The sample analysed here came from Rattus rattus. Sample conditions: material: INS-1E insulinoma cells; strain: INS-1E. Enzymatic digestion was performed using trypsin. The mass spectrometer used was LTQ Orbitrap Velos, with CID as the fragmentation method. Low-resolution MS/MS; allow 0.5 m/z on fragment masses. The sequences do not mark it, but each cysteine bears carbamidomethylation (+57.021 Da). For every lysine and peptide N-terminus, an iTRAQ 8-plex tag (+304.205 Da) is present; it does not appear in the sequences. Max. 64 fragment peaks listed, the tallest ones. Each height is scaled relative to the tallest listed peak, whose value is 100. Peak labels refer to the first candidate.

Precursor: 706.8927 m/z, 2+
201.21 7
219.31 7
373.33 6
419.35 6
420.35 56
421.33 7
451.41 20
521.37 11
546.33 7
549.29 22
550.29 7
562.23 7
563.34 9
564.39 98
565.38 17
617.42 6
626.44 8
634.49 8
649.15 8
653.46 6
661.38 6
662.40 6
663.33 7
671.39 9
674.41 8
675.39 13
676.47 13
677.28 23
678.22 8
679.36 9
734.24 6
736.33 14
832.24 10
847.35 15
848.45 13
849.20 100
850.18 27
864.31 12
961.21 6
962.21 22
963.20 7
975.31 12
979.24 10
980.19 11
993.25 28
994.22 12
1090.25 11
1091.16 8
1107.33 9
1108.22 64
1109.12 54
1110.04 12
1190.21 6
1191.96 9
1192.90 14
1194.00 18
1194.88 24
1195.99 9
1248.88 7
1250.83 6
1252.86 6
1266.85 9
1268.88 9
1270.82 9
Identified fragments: 451.41 [y1], 564.39 [y2], 679.36 [y3], 736.33 [y4], 864.31 [y5], 993.25 [y6], 420.35 [b1], 549.29 [b2], 677.28 [b3], 734.24 [b4], 849.20 [b5], 962.21 [b6], 546.33 [y2-H2O], 661.38 [y3-H2O], 847.35 [y5-NH3], 832.24 [b5-NH3], 521.37 [a2], 649.15 [a3], 421.33 [b1 iso1], 550.29 [b2 iso1], 565.38 [y2 iso1], 678.22 [b3 iso1], 850.18 [b5 iso1], 963.20 [b6 iso1], 994.22 [y6 iso1]
Match: DEQGDLK
ID confidence: secure, 99%
Formula: C46[13C]14H101N15[15N]2O21
Monoisotopic mass: 1411.7768 Da
Share of listed intensity explained: 54%
Bond coverage: 6 of 6
Protein match: Zinc finger MYM-type containing 4 (Zmym4, A0A8I5YBQ0)
Precursor neutral mass: 1411.771 Da